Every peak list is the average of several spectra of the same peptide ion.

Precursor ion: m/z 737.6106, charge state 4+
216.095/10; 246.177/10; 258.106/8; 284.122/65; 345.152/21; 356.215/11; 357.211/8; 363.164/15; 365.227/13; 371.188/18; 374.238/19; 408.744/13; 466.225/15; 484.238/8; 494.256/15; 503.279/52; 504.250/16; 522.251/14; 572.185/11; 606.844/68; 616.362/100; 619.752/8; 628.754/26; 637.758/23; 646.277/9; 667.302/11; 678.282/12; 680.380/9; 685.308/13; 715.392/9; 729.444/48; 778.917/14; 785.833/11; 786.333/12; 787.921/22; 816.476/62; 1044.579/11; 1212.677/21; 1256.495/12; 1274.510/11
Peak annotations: 616.362: y5 | 606.844: y11++ | 284.122: int PAD | 816.476: y7 | 503.279: y4 | 729.444: y6 | 787.921: y14++ | 1212.677: y11 | 345.152: int QSF-H2O | 374.238: y3 | 371.188: int LEQ | 504.250: b5-H2O | 494.256: a5 | 363.164: int QSF | 778.917: y14-H2O++ | 522.251: b5 | 408.744: y7++ | 365.227: y6++ | 685.308: b6 | 1256.495: b12-H2O | 1274.510: b12 | 1044.579: y9 | 667.302: b6-H2O | 356.215: y6-H2O++ | 246.177: y2 | 216.095: int QS | 680.380: y12++ | 357.211: y3-NH3 | 258.106: int EQ | 484.238: int PADLS
Top candidate: LGTSYYTDDGNSVQSFPADLSLLEQVK (confidence 0.99)
Modified residues: none
Chemical formula: C130H199N31O47
Calculated monoisotopic mass: 2946.4135 Da
Matched intensity: 84%
Backbone bonds with an ion: 13 of 26
Order taken from the database: L1-Y5, T7-S12, Q14-S15, P17-A18, D19-L20, V26-K27

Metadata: Sampled organism(s): Zea mays. Fragmentation used: CID.